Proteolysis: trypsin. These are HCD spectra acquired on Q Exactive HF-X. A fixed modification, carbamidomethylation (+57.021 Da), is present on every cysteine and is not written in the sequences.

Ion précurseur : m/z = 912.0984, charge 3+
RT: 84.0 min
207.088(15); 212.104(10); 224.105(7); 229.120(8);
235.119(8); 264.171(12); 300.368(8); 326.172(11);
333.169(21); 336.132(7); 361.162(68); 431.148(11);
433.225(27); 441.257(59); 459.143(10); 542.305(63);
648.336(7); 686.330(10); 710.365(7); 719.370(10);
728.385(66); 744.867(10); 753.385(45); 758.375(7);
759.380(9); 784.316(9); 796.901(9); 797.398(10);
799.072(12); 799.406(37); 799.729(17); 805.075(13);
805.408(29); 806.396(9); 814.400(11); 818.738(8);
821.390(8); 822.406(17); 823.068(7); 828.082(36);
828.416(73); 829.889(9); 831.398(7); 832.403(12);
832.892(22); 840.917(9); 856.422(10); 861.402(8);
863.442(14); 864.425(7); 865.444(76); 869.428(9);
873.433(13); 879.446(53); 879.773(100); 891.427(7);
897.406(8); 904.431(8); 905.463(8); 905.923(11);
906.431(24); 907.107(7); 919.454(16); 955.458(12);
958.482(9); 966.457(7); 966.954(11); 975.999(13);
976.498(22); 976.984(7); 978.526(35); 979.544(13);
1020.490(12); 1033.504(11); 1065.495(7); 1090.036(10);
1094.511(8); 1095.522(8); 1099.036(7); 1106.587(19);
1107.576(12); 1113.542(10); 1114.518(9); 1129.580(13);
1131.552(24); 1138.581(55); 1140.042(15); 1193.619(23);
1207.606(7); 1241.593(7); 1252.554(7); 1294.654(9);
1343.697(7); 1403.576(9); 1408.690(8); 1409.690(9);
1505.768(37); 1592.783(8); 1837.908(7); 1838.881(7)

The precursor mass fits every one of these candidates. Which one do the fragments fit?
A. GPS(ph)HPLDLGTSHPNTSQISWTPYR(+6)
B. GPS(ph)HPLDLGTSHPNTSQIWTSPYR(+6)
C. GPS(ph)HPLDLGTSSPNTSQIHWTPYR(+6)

Choose C, GPS(ph)HPLDLGTSSPNTSQIHWTPYR(+6).

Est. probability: 0.99
Fragment annotation:
mz,ion
441.257,y3
542.305,y4
728.385,y5
865.444,y6
433.225,y6++
978.526,y7
1106.587,y8
1193.619,y9
1294.654,y10
1408.690,y11
1505.768,y12
753.385,y12++
1592.783,y13
796.901,y13++
1837.908,y16
919.454,y16++
975.999,y17++
1033.504,y18++
1090.036,y19++
1138.581,y20++
805.075,y21+++
459.143,b4
784.316,b7
710.365,y5-H2O
744.867,y12-NH3++
1129.580,y20-H2O++
224.105,b3-H3PO4
361.162,b4-H3PO4
686.330,b7-H3PO4
799.406,b8-H3PO4
856.422,b9-H3PO4
1131.552,b12-H3PO4
829.889,b17-H3PO4++
431.148,a4
879.446,parent-H3PO4+++
906.431,parent-NH3+++
212.104,internal PN
229.120,internal LD
235.119,internal HP
326.172,internal PLD
797.398,y13++ isotope
805.408,y21+++ isotope
879.773,parent-H3PO4+++ isotope
976.498,y17++ isotope
1409.690,y11 isotope